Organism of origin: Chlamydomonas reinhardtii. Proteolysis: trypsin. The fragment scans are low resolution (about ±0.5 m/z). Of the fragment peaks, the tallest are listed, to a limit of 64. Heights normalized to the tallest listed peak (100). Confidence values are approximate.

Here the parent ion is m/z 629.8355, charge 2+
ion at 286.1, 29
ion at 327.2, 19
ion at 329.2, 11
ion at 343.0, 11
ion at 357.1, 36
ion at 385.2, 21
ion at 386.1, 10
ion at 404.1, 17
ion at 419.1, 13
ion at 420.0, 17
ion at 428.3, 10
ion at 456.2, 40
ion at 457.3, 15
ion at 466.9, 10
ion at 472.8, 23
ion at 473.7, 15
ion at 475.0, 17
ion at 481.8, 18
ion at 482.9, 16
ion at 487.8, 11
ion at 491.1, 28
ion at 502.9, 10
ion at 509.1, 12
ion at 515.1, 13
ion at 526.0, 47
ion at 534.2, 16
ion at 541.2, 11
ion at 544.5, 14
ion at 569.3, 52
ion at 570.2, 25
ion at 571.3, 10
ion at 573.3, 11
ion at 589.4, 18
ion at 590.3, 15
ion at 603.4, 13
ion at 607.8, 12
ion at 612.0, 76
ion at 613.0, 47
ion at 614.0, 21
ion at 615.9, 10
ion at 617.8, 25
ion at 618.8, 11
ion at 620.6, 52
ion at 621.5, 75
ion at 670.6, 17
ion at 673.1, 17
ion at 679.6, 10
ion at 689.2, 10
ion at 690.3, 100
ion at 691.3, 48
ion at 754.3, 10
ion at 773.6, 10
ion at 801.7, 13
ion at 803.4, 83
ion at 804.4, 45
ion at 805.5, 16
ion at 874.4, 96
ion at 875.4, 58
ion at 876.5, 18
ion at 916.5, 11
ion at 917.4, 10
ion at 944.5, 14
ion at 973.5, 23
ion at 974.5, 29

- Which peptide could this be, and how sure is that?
  1. IGDVAITNAAADK, probability 99%

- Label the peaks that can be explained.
  690.3 is y7+, 874.4 is y9+, 803.4 is y8+, 875.4 is y9+ M+1, 569.3 is b6+, 620.6 is p-H2O++, 691.3 is y7+ M+1, 804.4 is y8+ M+1, 456.2 is b5+, 357.1 is a4+, 286.1 is b3+, 570.2 is b6+ M+1, 973.5 is y10+, 385.2 is b4+, 589.4 is y6+, 404.1 is y4+, 457.3 is b5+ M+1, 573.3 is y12++, 428.3 is a5+

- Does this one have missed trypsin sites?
  There are none.

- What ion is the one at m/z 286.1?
  The ion at m/z 286.1 is b3+, corresponding to the first 3 residues (IGD), charge 1+.

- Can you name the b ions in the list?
  b3, b4, b5 and b6.